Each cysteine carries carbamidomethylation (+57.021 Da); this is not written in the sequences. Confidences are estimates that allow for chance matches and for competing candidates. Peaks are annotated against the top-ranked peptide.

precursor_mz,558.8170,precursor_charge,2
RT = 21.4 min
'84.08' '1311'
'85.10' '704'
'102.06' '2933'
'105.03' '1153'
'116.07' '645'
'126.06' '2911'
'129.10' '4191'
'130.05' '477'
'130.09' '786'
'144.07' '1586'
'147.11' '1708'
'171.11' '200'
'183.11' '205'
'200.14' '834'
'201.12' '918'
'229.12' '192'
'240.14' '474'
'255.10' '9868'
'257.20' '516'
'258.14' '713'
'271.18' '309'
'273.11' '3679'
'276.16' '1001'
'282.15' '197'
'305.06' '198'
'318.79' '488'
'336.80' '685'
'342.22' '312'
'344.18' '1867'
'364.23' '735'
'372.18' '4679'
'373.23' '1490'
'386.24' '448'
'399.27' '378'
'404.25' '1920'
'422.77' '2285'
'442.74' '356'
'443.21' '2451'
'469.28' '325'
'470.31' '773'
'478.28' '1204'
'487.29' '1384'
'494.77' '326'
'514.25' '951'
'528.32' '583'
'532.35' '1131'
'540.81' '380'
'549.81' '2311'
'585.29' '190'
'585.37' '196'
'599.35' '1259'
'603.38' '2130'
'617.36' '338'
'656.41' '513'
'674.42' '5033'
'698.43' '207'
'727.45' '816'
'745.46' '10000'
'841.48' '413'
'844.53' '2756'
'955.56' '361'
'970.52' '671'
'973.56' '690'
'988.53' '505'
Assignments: 147.11: y1 +K; 276.16: y2 +E; 404.25: y3 +K; 532.35: y4 +K; 603.38: y5 +A; 674.42: y6 +A; 745.46: y7 +A; 373.23: y7^2+; 844.53: y8 +V; 422.77: y8^2+; 973.56: y9 +E; 487.29: y9^2+; 144.07: b1 +[+42.0106]-T; 273.11: b2 +E; 372.18: b3 +V; 443.21: b4 +A; 514.25: b5 +A; 585.29: b6 +A; 841.48: b8 +KK; 970.52: b9 +E; 129.10: y1-H2O; 130.09: y1-NH3; 258.14: y2-H2O; 386.24: y3-H2O; 585.37: y5-H2O; 656.41: y6-H2O; 727.45: y7-H2O; 364.23: y7-H2O^2+; 955.56: y9-H2O; 478.28: y9-H2O^2+; 255.10: b2-H2O; 116.07: a1; 344.18: a3; 549.81: p-H2O^2+; 171.11: int VA; 200.14: int AK; 201.12: int EV-CO; 229.12: int EV; 257.20: int KK; 271.18: int AAK; 342.22: int AAAK; 399.27: int AAKK; 84.08: immonium K-NH3; 102.06: immonium E
Peptide: [+42.0106]-TEVAAAKKEK 0.99
Modifications: acetylation on the N-terminus
Elemental formula: C48H85N13O17
Share of listed intensity explained: 86%
Backbone bonds with an ion: 9 of 9
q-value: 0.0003
Stretches of unproven order: none

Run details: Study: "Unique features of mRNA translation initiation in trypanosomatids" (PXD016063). Species in the dataset: Leishmania tarentolae and Trypanosoma cruzi strain CL Brener. Peptides were produced with trypsin as the protease. Instrument used: Q Exactive.